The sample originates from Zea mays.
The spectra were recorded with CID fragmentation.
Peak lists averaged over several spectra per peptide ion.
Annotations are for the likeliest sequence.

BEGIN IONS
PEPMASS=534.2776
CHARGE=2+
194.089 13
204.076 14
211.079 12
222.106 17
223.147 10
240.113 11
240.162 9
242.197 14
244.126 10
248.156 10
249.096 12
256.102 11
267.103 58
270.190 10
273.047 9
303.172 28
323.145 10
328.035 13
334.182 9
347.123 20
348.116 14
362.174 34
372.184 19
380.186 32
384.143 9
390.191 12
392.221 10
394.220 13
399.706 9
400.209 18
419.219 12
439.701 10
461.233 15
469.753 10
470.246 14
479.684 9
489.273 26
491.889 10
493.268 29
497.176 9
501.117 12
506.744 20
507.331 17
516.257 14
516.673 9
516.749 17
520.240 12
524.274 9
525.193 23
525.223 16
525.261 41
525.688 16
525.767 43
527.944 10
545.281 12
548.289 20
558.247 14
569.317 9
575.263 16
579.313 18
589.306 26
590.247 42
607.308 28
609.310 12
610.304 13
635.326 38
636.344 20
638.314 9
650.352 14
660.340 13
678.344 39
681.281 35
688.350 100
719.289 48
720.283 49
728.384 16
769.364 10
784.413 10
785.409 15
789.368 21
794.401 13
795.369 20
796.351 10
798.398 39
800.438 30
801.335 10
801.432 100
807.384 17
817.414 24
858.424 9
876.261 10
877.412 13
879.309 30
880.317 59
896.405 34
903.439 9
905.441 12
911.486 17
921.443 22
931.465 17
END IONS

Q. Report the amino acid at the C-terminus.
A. K (lysine).

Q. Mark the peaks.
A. y3 = 390.191, y5 = 575.263, y6 = 688.350, y7 = 801.432, b2 = 267.103, b3 = 380.186, b4 = 493.268, b5 = 607.308, b6 = 678.344, b7 = 807.384, y2-17 = 244.126, y3-18 = 372.184, y5-17 = 558.247, y7-17 = 784.413, b2-18 = 249.096, b3-18 = 362.174, b6-18 = 660.340, b7-18 = 789.368, a5 = 579.313, a6 = 650.352, precursor-18^2+ = 525.261, precursor-18^2+ 13C = 525.767

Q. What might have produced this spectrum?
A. EHLLNAENK
Estimated probability: 0.99

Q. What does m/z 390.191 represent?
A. Ion y3 is the peak at m/z 390.191: the last 3 residues (ENK), charge 1+.